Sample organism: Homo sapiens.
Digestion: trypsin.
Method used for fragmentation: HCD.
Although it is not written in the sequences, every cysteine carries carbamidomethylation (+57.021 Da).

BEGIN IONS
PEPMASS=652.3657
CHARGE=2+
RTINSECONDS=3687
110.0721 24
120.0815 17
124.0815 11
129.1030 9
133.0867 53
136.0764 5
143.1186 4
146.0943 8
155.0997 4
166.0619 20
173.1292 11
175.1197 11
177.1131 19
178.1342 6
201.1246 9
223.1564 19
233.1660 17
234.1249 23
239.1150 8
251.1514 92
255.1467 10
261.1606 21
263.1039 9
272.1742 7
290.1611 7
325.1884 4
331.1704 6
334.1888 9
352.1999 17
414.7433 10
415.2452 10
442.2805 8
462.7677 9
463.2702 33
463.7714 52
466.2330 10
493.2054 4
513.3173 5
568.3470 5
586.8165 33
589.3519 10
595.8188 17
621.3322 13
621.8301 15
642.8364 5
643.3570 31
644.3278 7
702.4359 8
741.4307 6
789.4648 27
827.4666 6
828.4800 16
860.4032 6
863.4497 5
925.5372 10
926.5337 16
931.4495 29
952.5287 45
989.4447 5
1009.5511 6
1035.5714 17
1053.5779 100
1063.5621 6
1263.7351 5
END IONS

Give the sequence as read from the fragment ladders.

Precursor (2+) at m/z 652.3657: neutral mass 1302.717 Da.

y ions: C-terminus first, starting mass water plus a proton (19.018):
y1 175.1197: +156.1019 = R
y2 272.1742: +97.0545 = P
y4 442.2805: +170.1063 = a gap that may be A + V, or G + L/I (this step gives no order)
y5 589.3519: +147.0714 = F
y6 702.4359: +113.0840 = L/I
y7 789.4648: +87.0289 = S
y8 952.5287: +163.0639 = Y
y9 1053.5779: +101.0492 = T
Step from the final y ion to the whole peptide (MH+): 250.15 = a gap that may be H + L/I (this step gives no order)

b series (read from the N-terminus; start 1.007, a proton):
b2 251.1514: +250.1441 = a gap that may be H + L/I (this step gives no order)
b3 352.1999: +101.0485 = T

These singly charged ions give only part of the sequence: [250.1441 Da]TYSLF[170.1063 Da]PR. Read L as L or I.

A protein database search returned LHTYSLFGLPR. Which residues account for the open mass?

250.1441 Da is LH, whose residues add up to 250.143.
170.1063 Da is GL, whose residues add up to 170.106.
Its calculated mass is 1302.708 Da, and the precursor gives 1302.717.

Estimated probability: 0.99
Interpreted peaks: 110.07 [immonium H] | 120.08 [immonium F] | 136.08 [immonium Y] | 173.13 [int SL-CO] | 175.12 [y_1] | 201.12 [int SL] | 223.16 [a_2] | 233.17 [int LF-CO] | 239.12 [int HT] | 251.15 [b_2] | 255.15 [y_2-NH3] | 261.16 [int LF] | 272.17 [y_2] | 334.19 [b_3-H2O] | 352.20 [b_3] | 442.28 [y_4] | 586.82 [y_10-H2O^2] | 589.35 [y_5] | 595.82 [y_10^2] | 643.36 [precursor-H2O^2] | 702.44 [y_6] | 789.46 [y_7] | 952.53 [y_8] | 1035.57 [y_9-H2O] | 1053.58 [y_9]